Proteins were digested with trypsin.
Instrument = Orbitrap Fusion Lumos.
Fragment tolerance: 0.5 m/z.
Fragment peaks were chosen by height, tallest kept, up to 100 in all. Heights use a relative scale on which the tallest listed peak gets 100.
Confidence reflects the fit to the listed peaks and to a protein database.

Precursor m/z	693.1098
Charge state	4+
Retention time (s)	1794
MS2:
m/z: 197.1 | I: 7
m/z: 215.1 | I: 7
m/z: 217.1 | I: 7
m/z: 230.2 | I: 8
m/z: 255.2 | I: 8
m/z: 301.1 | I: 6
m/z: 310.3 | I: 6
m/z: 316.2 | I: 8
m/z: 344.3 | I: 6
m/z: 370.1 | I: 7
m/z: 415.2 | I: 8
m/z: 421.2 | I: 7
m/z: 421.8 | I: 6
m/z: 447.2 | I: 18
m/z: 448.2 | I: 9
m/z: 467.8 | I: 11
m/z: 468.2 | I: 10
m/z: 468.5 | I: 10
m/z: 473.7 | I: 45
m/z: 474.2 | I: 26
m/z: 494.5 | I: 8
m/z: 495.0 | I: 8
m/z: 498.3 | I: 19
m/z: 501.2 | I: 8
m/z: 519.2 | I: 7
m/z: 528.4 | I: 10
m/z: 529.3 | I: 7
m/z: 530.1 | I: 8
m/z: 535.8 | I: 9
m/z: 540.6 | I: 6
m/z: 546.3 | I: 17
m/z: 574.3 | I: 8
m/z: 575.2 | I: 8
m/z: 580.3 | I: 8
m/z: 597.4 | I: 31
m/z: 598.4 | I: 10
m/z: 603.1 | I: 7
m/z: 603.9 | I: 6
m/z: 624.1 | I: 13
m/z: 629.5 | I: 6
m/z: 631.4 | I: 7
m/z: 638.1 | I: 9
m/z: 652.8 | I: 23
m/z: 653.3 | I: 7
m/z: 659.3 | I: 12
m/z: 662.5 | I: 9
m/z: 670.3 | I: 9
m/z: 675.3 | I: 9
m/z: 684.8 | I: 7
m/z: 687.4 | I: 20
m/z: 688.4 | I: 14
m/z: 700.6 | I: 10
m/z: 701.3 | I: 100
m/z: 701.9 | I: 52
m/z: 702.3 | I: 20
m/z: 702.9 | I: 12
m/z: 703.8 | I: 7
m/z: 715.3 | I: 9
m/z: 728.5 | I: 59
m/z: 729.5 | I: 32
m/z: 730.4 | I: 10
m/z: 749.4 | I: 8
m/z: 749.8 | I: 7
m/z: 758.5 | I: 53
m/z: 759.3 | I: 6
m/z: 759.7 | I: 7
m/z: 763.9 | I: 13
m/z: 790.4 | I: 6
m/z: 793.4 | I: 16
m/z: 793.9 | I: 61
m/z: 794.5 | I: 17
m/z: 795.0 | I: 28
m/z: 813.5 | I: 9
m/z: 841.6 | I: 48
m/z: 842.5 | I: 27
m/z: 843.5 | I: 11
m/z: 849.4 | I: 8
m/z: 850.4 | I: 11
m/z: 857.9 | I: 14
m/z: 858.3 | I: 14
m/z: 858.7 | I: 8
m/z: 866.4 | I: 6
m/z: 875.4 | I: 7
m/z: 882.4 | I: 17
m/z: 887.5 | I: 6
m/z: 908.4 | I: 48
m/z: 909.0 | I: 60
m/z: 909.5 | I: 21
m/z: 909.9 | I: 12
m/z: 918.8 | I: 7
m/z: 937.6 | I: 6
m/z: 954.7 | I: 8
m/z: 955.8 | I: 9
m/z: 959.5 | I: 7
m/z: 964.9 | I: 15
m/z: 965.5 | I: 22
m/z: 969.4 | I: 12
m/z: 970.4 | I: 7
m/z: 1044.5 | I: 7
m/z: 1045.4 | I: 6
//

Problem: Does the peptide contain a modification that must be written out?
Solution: No.

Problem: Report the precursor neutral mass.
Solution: That works out to 2768.410 Da: (m/z − 1.00728) × 4.

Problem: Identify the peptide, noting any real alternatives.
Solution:
1. KAGAVAVMIITQANPGWDGSDSTRAPR - 0.99

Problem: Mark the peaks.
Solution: y13^2+ = 701.3, y15^2+ = 793.9, b8 = 728.5, y14^2+ = 758.5, b9 = 841.6, y17^2+ = 908.4, y9^2+ = 473.7, b8 13C = 729.5, b7 = 597.4, b9 13C = 842.5, y12^2+ = 652.8, y6 = 687.4, b6 = 498.3, y18^2+ = 964.9, b11^2+ = 528.4, b7 13C = 598.4, a9 = 813.5, b10 = 954.7, y2-NH3 = 255.2, b14^2+ = 684.8, b9^2+ = 421.2, y10-NH3 = 1044.5, y6^2+ = 344.3, b10-NH3 = 937.6, b4-H2O = 310.3

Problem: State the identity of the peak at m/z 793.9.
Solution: The identity of the m/z 793.9 peak is y15^2+: the last 15 residues (ANPGWDGSDSTRAPR), charge 2+.